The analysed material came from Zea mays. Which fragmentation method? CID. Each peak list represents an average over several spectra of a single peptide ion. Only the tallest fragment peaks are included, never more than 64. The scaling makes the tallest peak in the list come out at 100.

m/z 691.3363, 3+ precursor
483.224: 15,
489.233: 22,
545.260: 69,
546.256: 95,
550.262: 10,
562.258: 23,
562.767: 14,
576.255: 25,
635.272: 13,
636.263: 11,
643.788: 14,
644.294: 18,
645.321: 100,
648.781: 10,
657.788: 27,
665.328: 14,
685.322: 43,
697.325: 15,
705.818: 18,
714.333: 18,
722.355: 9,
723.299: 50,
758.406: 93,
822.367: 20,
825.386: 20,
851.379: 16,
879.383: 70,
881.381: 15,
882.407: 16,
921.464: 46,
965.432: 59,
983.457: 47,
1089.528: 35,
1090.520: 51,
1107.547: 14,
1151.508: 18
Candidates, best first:
- AGHAGATVGENWYIVGGGNNK, probability 90%
Explained intensity: 60%
Bond coverage: 9 of 20
Ion assignments: 483.224 b11 2+, 489.233 y5, 546.256 y6, 576.255 b12 2+, 645.321 y7, 648.781 b13-H2O 2+, 657.788 b13 2+, 665.328 b8, 685.322 parent-H2O 3+, 705.818 b14-NH3 2+, 714.333 b14 2+, 722.355 b9, 758.406 y8, 851.379 b10, 921.464 y9, 965.432 b11, 1090.520 y10-NH3, 1107.547 y10, 1151.508 b12